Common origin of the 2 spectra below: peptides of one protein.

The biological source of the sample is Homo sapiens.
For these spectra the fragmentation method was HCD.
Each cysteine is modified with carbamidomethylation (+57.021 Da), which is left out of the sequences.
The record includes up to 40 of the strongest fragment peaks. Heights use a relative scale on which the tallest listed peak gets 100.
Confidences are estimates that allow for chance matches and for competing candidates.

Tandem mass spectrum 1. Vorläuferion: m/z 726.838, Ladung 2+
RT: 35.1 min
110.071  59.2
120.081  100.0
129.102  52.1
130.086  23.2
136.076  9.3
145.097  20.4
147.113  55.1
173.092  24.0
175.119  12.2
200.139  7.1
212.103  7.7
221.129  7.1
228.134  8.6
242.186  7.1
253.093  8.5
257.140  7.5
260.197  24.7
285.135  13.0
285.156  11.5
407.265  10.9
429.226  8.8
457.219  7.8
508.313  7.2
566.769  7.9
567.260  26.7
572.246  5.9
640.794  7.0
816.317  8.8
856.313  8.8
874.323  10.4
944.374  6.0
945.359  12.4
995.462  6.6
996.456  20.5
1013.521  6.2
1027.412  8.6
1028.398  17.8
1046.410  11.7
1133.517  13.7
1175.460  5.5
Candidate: TAFHDN[+0.9840]EETFLK
Match probability: 0.99
Matched peaks: immonium F (120.081), immonium H (110.071), y1 (147.113), y1-H2O (129.102), y9^2 (567.260), y2 (260.197), b2 (173.092), y1-NH3 (130.086), y8 (996.456), a2 (145.097), b9-H2O (1028.398), y9 (1133.517), internal-FH (285.135), b8 (945.359), b9 (1046.410), y3 (407.265), a4 (429.226), b7 (816.317), internal-HD (253.093), b4 (457.219), internal-FH-CO (257.140), y4 (508.313), y2-H2O (242.186), y10^2 (640.794), b5 (572.246), b10-H2O (1175.460)

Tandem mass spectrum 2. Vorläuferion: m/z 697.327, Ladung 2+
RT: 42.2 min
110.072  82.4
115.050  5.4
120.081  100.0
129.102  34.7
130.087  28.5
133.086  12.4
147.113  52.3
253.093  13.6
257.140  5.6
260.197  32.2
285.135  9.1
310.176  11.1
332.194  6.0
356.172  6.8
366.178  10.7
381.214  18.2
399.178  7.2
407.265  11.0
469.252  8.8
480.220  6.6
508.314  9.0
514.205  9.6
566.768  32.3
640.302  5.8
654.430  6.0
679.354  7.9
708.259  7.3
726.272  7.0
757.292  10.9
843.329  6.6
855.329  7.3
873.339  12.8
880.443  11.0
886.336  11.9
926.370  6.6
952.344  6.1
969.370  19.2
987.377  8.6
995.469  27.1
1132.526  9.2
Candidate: [+43.0058]-AFHDNEETFLK
Match probability: 0.99
Matched peaks: immonium F (120.081), immonium H (110.072), y1 (147.113), y1-H2O (129.102), y9^2 (566.768), y2 (260.197), y1-NH3 (130.087), y8 (995.469), b8-H2O (969.370), internal-HD (253.093), b7 (886.336), y5-H2O^2 (310.176), y7 (880.443), y3 (407.265), b6 (757.292), b4 (514.205), y9 (1132.526), internal-FH (285.135), y4 (508.314), b8 (987.377), b3 (399.178), y10^2 (640.302), internal-FH-CO (257.140), b1 (115.050)

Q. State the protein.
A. Albumin (ALB, P02768).

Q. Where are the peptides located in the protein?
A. TAFHDNEETFLK (149-160), AFHDNEETFLK (150-160).

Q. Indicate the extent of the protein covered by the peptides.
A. Covered: 12 of 609 residues = 2%.